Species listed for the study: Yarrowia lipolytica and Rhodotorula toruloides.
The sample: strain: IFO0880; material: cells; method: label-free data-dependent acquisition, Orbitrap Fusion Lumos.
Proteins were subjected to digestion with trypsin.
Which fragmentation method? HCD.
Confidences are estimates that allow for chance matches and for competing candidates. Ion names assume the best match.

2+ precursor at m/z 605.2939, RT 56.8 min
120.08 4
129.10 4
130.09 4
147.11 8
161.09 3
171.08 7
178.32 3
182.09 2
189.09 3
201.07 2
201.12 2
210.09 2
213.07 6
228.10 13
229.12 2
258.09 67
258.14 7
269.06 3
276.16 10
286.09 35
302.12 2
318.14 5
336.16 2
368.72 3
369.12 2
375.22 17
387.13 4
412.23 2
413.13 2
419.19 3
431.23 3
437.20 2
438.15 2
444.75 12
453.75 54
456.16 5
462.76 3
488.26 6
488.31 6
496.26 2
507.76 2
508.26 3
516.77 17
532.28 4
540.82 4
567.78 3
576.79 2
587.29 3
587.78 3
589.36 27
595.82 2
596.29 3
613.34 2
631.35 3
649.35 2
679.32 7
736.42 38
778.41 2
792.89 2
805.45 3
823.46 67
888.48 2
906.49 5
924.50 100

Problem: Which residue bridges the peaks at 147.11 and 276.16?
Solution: The match is glutamate (E): gap 129.05, residue mass 129.04.

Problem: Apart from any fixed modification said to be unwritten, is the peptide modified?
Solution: Yes, this peptide has N-ethylmaleimide on C2.

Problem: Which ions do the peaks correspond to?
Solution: 924.50 y8, 823.46 y7, 258.09 a2, 453.75 y8-H2O++, 736.42 y6, 286.09 b2, 589.36 y5, 375.22 y3, 276.16 y2, 147.11 y1, 171.08 internal TS-H2O, 258.14 y2-H2O, 318.14 internal TSF-H2O, 456.16 b4-H2O, 906.49 y8-H2O, 387.13 b3, 130.09 y1-NH3, 120.08 imm. F, 129.10 y1-H2O, 189.09 internal TS, 805.45 y7-H2O, 596.29 prec-H2O++, 462.76 y8++, 567.78 y9-H2O++, 161.09 internal TS-CO, 368.72 y6++, 369.12 b3-H2O, 576.79 y9++, 437.20 internal TSFT, 201.12 internal VE-CO, 412.23 y7++, 229.12 internal VE, 336.16 internal TSF

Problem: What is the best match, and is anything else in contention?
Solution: GC(+125.05)TSFTIVEK
Certainty: 99%